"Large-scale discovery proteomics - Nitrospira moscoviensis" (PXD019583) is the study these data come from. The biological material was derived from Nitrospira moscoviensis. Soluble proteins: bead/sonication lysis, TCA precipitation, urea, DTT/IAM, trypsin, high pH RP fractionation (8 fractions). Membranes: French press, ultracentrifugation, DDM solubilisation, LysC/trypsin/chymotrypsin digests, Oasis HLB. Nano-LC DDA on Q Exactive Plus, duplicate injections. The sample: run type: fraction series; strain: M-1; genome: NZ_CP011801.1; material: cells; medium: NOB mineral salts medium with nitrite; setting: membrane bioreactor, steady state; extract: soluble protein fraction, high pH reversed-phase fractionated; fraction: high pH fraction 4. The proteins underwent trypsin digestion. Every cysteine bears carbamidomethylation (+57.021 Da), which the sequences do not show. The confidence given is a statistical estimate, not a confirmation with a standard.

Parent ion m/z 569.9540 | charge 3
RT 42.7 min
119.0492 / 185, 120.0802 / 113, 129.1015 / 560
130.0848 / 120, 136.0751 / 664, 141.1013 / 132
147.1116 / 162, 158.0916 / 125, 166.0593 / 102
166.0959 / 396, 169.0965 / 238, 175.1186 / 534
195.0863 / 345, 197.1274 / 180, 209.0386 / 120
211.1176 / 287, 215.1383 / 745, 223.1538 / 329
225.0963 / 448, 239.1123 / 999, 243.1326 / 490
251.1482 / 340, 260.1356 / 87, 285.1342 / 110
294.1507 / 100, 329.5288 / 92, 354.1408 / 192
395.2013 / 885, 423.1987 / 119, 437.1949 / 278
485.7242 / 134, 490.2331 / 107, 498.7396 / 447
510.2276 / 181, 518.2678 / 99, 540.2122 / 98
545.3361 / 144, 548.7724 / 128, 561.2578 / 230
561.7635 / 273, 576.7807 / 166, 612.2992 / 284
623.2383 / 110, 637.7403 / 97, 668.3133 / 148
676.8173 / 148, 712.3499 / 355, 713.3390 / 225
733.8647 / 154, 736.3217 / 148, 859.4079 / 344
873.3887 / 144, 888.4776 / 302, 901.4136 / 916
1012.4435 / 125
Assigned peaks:
175.1186 y1 +R
518.2678 y4 +QTN
712.3499 y6 +GH
859.4079 y7 +F
498.7396 y8^2+ +H
576.7807 y10^2+ +GV
612.2992 y11^2+ +A
676.8173 y12^2+ +E
243.1326 b2 +EL
158.0916 y1-17
490.2331 y8-17^2+
668.3133 y12-17^2+
215.1383 a2
120.0802 immonium F
Hits:
  ELLEAGVHFGHQTNR | 0.99
Modified residues: none
Share of listed intensity explained: 27%
Bond coverage: 9 of 14
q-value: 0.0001
Organism: Nitrospira moscoviensis
Precursor neutral mass: 1706.840 Da